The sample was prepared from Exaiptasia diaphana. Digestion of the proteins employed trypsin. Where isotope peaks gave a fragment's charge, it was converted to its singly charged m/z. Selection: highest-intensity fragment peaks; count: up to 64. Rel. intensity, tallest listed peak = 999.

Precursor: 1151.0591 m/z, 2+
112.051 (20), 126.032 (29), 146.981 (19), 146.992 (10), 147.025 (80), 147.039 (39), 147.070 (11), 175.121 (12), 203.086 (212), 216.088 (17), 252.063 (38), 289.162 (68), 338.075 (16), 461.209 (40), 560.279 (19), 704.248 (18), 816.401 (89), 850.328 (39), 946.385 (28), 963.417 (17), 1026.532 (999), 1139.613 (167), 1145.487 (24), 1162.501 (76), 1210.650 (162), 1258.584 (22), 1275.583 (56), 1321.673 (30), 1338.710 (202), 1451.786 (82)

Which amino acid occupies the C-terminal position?
Arginine (R)

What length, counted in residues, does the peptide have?
The peptide is 21 residues long.

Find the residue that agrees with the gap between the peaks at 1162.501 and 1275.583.
A gap of 113.082 fits leucine or isoleucine (L/I), residue mass 113.084.

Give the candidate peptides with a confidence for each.
1. FDTDNQEIQALPLGAQVGDNR [99%]

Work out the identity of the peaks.
y1 175.121, y2 289.162, y4 461.209, y5 560.279, b6-NH3 704.248, y8 816.401, b7 850.328, b8-NH3 946.385, y10 1026.532, y11 1139.613, b10 1162.501, y12 1210.650, b11 1275.583, y13-NH3 1321.673, y13 1338.710, y14 1451.786

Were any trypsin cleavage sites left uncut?
No.